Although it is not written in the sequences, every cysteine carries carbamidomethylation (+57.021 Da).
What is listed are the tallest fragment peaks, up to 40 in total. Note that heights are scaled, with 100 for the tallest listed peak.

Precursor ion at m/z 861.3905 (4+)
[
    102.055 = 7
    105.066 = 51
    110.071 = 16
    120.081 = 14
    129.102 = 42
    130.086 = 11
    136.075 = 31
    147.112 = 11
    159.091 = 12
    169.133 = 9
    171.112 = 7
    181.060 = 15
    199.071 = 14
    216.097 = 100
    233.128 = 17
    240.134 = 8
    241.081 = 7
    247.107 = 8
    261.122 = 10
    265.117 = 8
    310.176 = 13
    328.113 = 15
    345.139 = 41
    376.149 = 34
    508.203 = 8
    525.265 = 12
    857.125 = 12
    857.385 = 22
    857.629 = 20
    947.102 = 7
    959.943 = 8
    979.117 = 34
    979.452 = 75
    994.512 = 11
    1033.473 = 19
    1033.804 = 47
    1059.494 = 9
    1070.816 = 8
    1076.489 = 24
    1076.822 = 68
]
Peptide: SQEYPYDWEKPTPVMESDEHGADLLSQYK 0.90
Elemental formula: C153H220N36O53S
Mass error: -0.5 ppm
Intensity explained: 78%
Cleavages seen: 8 of 28
Protein match: Bm2077 (Bm1_43435, A0A0K0J4D4)
Taxon: Brugia malayi
Fragment ions: 147.112 -> y1 | 310.176 -> y2 | 525.265 -> y4 | 994.512 -> y9 | 959.943 -> y17^2+ | 979.117 -> y25^3+ | 1033.473 -> y26^3+ | 1076.489 -> y27^3+ | 216.097 -> b2 | 345.139 -> b3 | 508.203 -> b4 | 129.102 -> y1-H2O | 130.086 -> y1-NH3 | 199.071 -> b2-NH3 | 328.113 -> b3-NH3 | 857.125 -> precursor-NH3^4+ | 233.128 -> internal YP-CO | 261.122 -> internal YP | 376.149 -> internal PYD | 102.055 -> immonium E | 110.071 -> immonium H | 136.075 -> immonium Y | 159.091 -> immonium W | 979.452 -> y25^3+ isotope | 1033.804 -> y26^3+ isotope | 1076.822 -> y27^3+ isotope

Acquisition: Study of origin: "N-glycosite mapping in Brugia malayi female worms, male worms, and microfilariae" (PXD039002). Organism(s): Brugia malayi. Cleaved with trypsin. Data acquired on Q Exactive.